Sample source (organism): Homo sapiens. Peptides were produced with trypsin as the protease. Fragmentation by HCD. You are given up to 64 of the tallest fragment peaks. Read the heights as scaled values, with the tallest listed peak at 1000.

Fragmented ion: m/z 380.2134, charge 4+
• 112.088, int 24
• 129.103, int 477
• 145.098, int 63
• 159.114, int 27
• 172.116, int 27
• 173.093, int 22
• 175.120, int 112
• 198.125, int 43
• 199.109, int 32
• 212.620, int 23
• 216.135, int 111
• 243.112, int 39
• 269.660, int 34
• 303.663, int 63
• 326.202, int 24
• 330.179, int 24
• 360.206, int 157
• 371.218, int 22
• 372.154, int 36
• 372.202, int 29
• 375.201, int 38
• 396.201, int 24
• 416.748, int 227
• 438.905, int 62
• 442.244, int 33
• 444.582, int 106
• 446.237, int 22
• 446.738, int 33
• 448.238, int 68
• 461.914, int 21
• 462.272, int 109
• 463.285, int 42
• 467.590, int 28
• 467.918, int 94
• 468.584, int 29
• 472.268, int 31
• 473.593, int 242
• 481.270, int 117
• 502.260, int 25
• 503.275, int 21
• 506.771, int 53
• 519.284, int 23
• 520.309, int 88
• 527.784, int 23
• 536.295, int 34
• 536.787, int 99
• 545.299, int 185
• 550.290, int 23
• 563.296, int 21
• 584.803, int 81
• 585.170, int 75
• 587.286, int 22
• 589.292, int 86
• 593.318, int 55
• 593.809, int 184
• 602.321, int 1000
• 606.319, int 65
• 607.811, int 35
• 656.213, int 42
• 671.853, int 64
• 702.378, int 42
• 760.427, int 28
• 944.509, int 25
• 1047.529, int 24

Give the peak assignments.
175.120: y1 | 519.284: y4 | 606.319: y5 | 303.663: y5²⁺ | 360.206: y6²⁺ | 416.748: y7²⁺ | 481.270: y8²⁺ | 545.299: y9²⁺ | 602.321: y10²⁺ | 444.582: y11³⁺ | 473.593: y12³⁺ | 371.218: y3-NH3 | 502.260: y4-NH3 | 589.292: y5-NH3 | 702.378: y6-NH3 | 944.509: y8-NH3 | 472.268: y8-H2O²⁺ | 536.295: y9-H2O²⁺ | 536.787: y9-NH3²⁺ | 593.318: y10-H2O²⁺ | 593.809: y10-NH3²⁺ | 159.114: a2 | 198.125: int(SK-H2O) | 216.135: int(SK) | 243.112: int(NQ) | 330.179: int(SKN) | 372.154: int(NQE) | 112.088: immonium R-NH3

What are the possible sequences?
VSKNQELLSMGRR
Probability: 99%

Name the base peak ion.
m/z 602.321 represents y10²⁺, namely the last 10 residues (NQELLSMGRR), charge 2+.

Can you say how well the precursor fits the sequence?
The calculated value is m/z 380.2109, and the resulting error is +6.6 ppm.